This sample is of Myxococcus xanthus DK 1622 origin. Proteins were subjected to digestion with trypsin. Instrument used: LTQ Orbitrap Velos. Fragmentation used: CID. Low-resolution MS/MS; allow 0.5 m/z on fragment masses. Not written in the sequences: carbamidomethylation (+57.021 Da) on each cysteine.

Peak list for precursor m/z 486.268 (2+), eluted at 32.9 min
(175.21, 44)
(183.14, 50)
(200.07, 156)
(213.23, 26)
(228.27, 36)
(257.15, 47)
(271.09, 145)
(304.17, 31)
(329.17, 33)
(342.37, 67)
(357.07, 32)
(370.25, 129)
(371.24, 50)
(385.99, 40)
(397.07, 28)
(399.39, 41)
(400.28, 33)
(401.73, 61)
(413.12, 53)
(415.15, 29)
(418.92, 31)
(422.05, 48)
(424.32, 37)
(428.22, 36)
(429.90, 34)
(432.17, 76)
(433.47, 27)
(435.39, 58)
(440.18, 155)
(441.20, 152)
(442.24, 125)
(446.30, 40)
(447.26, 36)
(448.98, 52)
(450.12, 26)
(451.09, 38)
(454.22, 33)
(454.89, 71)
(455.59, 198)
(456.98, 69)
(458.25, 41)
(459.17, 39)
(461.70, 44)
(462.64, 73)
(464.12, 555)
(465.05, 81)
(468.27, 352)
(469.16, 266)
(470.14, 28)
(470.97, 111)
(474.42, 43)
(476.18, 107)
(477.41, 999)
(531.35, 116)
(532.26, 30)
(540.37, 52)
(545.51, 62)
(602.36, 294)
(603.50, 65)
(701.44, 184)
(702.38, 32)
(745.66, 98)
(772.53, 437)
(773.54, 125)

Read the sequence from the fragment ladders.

The precursor at m/z 486.268, charge 2+, has a neutral mass of 970.521 Da.

The y series goes from the C-terminus, and its starting value is water plus a proton (19.018):
y1 175.21: +156.19 = R
y2 304.17: +128.96 = E
y3 432.17: +128.00 = K/Q
y4 531.35: +99.18 = V
y5 602.36: +71.01 = A
y6 701.44: +99.08 = V
y7 772.53: +71.09 = A
The last y ion falls 199.00 short of MH+, which corresponds to a mass that would fit A + K/Q

b series, N-terminal end first, starting from the mass of a proton (1.007):
b2 200.07: +199.06 = a mass that would fit A + K/Q
b3 271.09: +71.02 = A
b4 370.25: +99.16 = V
b6 540.37: +170.12 = a mass that would fit A + V, or G + L/I
Last b -> MH+ - H2O (whole peptide): 413.15 = unidentified residues

The steps fix [gap 199.06]AVAV(K/Q)ER, where a mass stands for residues that they leave open.

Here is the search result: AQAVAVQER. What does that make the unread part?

199.06 Da is AQ, whose residues add up to 199.096.
The peptide's calculated mass is 970.520 Da.

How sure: secure
Fragment matches: y1 175.21 | b2-NH3 183.14 | b2 200.07 | b3 271.09 | y2 304.17 | b4 370.25 | b5-NH3 424.32 | y3 432.17 | p-H2O++ 477.41 | y4 531.35 | y4 13C 532.26 | b6 540.37 | y5 602.36 | y5 13C 603.50 | y6 701.44 | y6 13C 702.38 | y7 772.53 | y7 13C 773.54